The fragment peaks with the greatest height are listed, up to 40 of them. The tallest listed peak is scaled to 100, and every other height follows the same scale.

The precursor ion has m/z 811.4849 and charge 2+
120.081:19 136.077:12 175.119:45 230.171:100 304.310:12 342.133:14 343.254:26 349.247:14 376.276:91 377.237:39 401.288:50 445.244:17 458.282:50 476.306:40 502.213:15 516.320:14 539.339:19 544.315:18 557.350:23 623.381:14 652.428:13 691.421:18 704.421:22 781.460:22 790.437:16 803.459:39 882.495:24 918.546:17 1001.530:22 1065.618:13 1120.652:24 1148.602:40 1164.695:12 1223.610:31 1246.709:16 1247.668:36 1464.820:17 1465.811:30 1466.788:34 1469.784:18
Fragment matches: 120.081 [imm F]; 230.171 [intact tag]; 343.254 [b(1)]; 376.276 [y(1)]; 458.282 [b(2)]; 539.339 [b(3)-H2O]; 557.350 [b(3)]; 691.421 [y(4)]; 704.421 [b(4)]; 918.546 [y(6)]; 1065.618 [y(7)]; 1164.695 [y(8)]
Proposed peptide: [TMT6plex]-IDVFVQSLDK[TMT6plex]
Chance of being right: 99%
Modifications: a TMT 6/10/11-plex tag on the N-terminus and a TMT 6/10/11-plex tag on K10; Chemical formula: C69[13C]8H126N14[15N]2O21; Theoretical neutral mass: 1620.9493 Da; Error: +3.7 ppm; Explained intensity: 37%; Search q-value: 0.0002; Source protein: O-phosphoseryl-tRNA(Sec) selenium transferase (Sepsecs, A6IJH3); Residues: 275-284

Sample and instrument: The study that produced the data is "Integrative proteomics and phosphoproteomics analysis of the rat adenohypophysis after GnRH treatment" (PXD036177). Species: Rattus norvegicus. Sample conditions: material: adenohypophysis; multiplexed conditions: negative control and GnRH (gonadorelin) treated. Enzyme used for proteolysis: trypsin. Recorded with HCD fragmentation (instrument: Q Exactive HF).